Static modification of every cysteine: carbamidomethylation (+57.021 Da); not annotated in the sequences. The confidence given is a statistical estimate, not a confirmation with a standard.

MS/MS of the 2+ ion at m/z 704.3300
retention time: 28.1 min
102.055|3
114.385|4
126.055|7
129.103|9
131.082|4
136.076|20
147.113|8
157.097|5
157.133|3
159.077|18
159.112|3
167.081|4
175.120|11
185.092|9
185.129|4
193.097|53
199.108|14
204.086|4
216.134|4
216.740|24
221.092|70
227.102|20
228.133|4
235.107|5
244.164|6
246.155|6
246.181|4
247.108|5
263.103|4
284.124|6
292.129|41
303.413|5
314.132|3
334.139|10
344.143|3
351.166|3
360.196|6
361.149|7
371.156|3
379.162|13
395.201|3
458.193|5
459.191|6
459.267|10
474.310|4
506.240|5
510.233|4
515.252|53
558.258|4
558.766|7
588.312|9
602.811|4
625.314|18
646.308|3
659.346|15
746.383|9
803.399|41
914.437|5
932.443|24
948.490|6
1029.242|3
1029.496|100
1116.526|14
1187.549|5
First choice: GYASPEGSAEVNAR
Probability correct: 0.99
Mods: none
Chemical formula: C58H90N18O23
Calculated monoisotopic mass: 1406.6426 Da
Error: +2.0 ppm
Backbone bonds with an ion: 12 of 13
Order not fixed by the main ion series: G1-Y2
Fragment annotation: 175.120 -> y1, 246.155 -> y2, 360.196 -> y3, 459.267 -> y4, 588.312 -> y5, 659.346 -> y6, 746.383 -> y7, 803.399 -> y8, 932.443 -> y9, 1029.496 -> y10, 515.252 -> y10^2+, 1116.526 -> y11, 558.766 -> y11^2+, 221.092 -> b2, 292.129 -> b3, 379.162 -> b4, 914.437 -> y9-H2O, 506.240 -> y10-H2O^2+, 361.149 -> b4-H2O, 193.097 -> a2, 351.166 -> a4, 131.082 -> int(AS-CO), 157.097 -> int(SP-CO), 159.077 -> int(AS), 167.081 -> int(SP-H2O), 185.092 -> int(SP), 199.108 -> int(PE-CO), 227.102 -> int(PE), 235.107 -> int(YA), 284.124 -> int(PEG), 314.132 -> int(SPE), 371.156 -> int(SPEG), 102.055 -> Imm-E, 136.076 -> Imm-Y

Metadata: Proteins were proteolysed with trypsin. Fragmentation | HCD.